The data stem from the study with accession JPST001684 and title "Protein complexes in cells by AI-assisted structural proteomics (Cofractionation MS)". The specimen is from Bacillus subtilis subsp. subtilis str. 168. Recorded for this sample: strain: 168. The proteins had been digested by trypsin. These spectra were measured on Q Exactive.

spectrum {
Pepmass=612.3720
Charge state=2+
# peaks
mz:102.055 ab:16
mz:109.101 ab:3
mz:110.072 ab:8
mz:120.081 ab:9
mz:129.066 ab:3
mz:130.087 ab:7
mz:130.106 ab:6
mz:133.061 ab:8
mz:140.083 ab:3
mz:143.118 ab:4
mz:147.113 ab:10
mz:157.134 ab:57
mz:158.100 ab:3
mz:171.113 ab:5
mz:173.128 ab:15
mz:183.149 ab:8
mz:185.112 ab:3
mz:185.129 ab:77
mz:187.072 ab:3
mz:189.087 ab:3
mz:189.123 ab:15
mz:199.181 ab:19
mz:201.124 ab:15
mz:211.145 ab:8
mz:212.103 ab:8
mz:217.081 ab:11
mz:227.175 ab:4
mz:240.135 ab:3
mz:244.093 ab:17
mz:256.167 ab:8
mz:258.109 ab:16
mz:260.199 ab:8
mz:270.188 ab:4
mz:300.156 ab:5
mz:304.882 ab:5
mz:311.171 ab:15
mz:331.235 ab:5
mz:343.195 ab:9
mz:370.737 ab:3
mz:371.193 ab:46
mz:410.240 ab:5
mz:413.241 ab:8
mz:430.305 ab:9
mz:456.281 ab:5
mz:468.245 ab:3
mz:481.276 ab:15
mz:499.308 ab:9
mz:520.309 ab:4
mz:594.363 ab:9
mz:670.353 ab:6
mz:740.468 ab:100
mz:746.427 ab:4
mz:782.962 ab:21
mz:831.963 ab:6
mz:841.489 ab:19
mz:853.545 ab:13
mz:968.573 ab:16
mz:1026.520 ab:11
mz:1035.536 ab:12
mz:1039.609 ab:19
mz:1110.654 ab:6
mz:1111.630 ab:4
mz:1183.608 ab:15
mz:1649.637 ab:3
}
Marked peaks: 147.113: y1+ | 260.199: y2+ | 331.235: y3+ | 430.305: y4+ | 740.468: y7+ | 370.737: y7++ | 853.545: y8+ | 968.573: y9+ | 1039.609: y10+ | 520.309: y10++ | 1110.654: y11+ | 185.129: b2+ | 256.167: b3+ | 371.193: b4+ | 130.087: y1-NH3+ | 157.134: a2+ | 343.195: a4+ | 143.118: VA-CO internal | 171.113: VA internal | 183.149: IP-CO internal | 187.072: AD internal | 211.145: IP internal | 212.103: PN internal | 258.109: AAD internal | 300.156: ADI internal | 311.171: PNV internal | 410.240: PNVV internal | 481.276: PNVVA internal | 594.363: PNVVAI internal
Candidates:
1) LAADIPNVVAIK, 0.99
Elemental formula: C56H98N14O16
Precursor mass error: +0.8 ppm
Matched intensity: 63%
Backbone bonds with an ion: 9 of 11
From protein: 4-hydroxy-tetrahydrodipicolinate synthase (dapA, Q04796)
Position in protein: 152-163
Measured neutral mass: 1222.729 Da
Order taken from the database: P6-V8